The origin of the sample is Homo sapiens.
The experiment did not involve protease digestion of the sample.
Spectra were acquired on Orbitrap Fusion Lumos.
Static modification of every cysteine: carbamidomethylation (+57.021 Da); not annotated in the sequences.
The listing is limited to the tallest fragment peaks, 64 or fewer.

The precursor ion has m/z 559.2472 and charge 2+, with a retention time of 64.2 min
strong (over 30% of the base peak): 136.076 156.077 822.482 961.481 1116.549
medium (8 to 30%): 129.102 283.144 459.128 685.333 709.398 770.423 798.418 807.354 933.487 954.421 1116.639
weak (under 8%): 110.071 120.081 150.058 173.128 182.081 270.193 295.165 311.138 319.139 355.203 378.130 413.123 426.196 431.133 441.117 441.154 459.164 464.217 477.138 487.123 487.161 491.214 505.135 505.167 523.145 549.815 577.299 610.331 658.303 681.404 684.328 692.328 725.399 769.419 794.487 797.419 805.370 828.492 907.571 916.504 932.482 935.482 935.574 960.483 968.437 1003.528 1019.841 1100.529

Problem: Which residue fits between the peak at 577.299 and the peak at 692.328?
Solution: Subtraction gives 115.029, which matches the residue mass of aspartate (D) (115.027).

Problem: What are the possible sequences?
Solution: YFDDLKGEM
Confidence in the match: confident, 99%

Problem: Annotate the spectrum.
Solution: 120.081 [imm(F)], 136.076 [imm(Y)], 150.058 [y1], 283.144 [a2], 311.138 [b2], 378.130 [internal FDD], 464.217 [y4], 491.214 [internal FDDL], 577.299 [y5], 692.328 [y6], 807.354 [y7], 954.421 [y8], 968.437 [b8]

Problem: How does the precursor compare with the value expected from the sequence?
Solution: +0.1 ppm, based on a calculated m/z of 559.2472.

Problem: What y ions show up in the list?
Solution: y1, y4, y5, y6, y7 and y8.

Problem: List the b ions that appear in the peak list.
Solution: b2 and b8.